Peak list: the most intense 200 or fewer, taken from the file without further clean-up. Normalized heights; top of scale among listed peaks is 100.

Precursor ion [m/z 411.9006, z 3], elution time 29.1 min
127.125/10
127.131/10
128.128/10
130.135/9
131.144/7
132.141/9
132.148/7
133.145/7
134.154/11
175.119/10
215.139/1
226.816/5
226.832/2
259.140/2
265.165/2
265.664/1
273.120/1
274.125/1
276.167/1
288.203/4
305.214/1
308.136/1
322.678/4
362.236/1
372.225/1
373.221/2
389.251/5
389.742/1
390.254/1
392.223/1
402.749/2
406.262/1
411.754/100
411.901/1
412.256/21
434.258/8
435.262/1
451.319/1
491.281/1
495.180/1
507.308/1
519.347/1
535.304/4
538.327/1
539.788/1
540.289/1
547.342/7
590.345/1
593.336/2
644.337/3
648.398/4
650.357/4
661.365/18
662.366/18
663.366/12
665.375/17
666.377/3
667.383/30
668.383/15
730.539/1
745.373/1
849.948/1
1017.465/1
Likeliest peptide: (tmtpro)-GLDDRPTR (confidence 0.99)
Modifications: a TMTpro tag on the N-terminus; Elemental formula: C45[13C]7H89N15[15N]2O17; Calculated monoisotopic mass: 1232.6798 Da; Intensity explained: 26%; Backbone bonds with an ion: 6 of 7; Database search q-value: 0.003
Interpreted peaks: reporter ion at 127.125, reporter ion at 127.131, reporter ion at 128.128, reporter ion at 130.135, reporter ion at 131.144, reporter ion at 132.141, reporter ion at 132.148, reporter ion at 133.145, reporter ion at 134.154, y1 at 175.119, y2-NH3 at 259.140, y4²⁺ at 265.165, y4²⁺+i at 265.664, y2 at 276.167, intact tag at 305.214, y5²⁺ at 322.678, b1 at 362.236, y3 at 373.221, parent³⁺ at 411.901, b3 at 590.345

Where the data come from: Protease used: trypsin. Acquired on Orbitrap Fusion Lumos.